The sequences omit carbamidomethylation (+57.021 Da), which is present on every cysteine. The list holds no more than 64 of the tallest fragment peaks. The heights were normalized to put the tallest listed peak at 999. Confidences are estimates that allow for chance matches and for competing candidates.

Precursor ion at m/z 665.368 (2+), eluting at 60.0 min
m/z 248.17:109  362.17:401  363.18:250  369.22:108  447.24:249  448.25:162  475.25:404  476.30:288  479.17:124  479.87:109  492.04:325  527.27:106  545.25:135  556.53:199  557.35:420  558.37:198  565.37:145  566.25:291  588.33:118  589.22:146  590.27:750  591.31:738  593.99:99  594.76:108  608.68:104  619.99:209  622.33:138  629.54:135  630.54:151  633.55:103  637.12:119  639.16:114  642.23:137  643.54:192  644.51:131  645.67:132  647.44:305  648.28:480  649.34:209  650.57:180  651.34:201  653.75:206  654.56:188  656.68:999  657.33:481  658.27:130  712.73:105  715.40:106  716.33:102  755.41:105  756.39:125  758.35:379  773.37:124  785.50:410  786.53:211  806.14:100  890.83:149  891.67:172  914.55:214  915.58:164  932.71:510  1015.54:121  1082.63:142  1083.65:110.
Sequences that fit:
1. LSNTEDLPLVTK - firm, 99%
Modified residues: none
Calculated monoisotopic mass: 1328.7187 Da
Explained intensity: 30%
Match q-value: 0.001
Measured neutral mass: 1328.721 Da
Cleavage: one end was not made by the enzyme
Interpreted peaks: 248.17 is y2, 527.27 is b5-H2O, 545.25 is b5, 557.35 is y5, 558.37 is y5 isotope, 565.37 is y10²⁺, 642.23 is b6-H2O, 656.68 is parent-H2O²⁺, 657.33 is parent-NH3²⁺, 755.41 is b7-H2O, 756.39 is b7-NH3, 773.37 is b7, 785.50 is y7, 786.53 is y7 isotope, 914.55 is y8, 1015.54 is y9, 1082.63 is b10, 1083.65 is b10 isotope

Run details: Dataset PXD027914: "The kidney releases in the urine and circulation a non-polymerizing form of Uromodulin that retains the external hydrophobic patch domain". Derived from Homo sapiens. Conditions of this sample: method: Orbitrap Fusion Lumos, trypsin digest, CID. Cleaved with trypsin. Fragmentation technique: CID. Fragment masses are of low resolution, good to about 0.5 m/z.